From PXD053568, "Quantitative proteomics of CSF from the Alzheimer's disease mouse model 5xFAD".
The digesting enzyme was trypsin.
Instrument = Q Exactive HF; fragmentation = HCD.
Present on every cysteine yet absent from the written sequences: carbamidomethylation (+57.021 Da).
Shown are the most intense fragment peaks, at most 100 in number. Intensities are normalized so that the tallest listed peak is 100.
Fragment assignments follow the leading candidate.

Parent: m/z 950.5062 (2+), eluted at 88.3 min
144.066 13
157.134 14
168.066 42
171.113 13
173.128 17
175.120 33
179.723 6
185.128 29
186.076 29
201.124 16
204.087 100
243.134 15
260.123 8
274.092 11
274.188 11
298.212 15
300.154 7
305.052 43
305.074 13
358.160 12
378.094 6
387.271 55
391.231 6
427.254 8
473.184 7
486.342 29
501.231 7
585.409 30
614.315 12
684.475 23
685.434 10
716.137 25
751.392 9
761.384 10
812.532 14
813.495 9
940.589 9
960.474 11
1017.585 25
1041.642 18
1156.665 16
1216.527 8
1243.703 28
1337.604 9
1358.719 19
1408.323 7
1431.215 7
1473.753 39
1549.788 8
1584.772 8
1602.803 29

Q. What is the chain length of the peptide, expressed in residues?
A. Residues: 17.

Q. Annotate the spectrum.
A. a2 (157.134), y1 (175.120), b2 (185.128), int. LE (243.134), y2 (274.188), b3 (298.212), int. LED (358.160), y3 (387.271), b4 (427.254), int. LEDD (473.184), y4 (486.342), y5 (585.409), y6 (684.475), y7 (812.532), y8 (940.589), y9 (1041.642), y10 (1156.665), b11 (1216.527), y11 (1243.703), y12 (1358.719), y13 (1473.753), y14-18 (1584.772), y14 (1602.803)

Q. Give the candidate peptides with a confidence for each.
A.
- ALLEDDSDTQQVVVLVR (almost certain)

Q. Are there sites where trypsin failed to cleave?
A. No site was missed.

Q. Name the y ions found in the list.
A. y1, y2, y3, y4, y5, y6, y7, y8, y9, y10, y11, y12, y13 and y14.